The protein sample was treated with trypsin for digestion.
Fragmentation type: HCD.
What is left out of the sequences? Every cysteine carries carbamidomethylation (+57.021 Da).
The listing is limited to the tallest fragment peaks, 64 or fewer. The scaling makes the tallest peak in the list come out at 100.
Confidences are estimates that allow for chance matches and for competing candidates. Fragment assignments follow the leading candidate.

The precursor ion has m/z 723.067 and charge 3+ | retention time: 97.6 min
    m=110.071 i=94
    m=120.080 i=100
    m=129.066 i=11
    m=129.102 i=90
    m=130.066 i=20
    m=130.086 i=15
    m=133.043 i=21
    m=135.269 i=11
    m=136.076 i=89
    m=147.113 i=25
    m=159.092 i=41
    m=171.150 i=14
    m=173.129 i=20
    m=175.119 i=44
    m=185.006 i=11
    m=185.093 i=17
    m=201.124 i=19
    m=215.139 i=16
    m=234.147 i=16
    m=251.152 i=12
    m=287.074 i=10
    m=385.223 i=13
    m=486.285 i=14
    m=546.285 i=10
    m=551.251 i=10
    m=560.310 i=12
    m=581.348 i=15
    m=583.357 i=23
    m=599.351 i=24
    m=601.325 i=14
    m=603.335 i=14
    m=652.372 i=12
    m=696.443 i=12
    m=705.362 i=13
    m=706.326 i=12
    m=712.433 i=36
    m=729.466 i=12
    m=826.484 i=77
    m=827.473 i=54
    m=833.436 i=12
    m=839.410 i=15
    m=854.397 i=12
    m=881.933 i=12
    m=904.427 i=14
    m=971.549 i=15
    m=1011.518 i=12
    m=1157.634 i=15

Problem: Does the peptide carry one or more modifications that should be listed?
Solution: No reportable modification.

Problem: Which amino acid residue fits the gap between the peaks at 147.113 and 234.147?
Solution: Measured gap 87.034 versus residue mass 87.032: a match to serine (S).

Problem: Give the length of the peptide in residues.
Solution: Number of residues: 20.

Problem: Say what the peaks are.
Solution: y1 (147.113), y2 (234.147), y5 (583.357), y6 (696.443), y9 (971.549), y9++ (486.285), y11 (1157.634), b3 (385.223), b5 (599.351), b6 (712.433), b7 (826.484), y1-H2O (129.102), y1-NH3 (130.086), y4-NH3++ (215.139), b5-H2O (581.348), internal-GA (129.066), internal-PS (185.093), internal-LH (251.152), Imm-H (110.071), Imm-F (120.080)

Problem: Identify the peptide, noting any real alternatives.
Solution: RLDITLNPSGEGAFLHLVSK
Certainty: secure, 99%

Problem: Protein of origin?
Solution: Protocadherin Fat 4 (FAT4, Q6V0I7), residues 186 to 205.

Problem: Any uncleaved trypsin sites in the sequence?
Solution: 1 in total, after R1.

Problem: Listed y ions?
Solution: y1, y2, y5, y6, y9 and y11.

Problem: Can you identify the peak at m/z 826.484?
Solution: The m/z 826.484 peak is b7, meaning the first 7 residues (RLDITLN), charge 1+.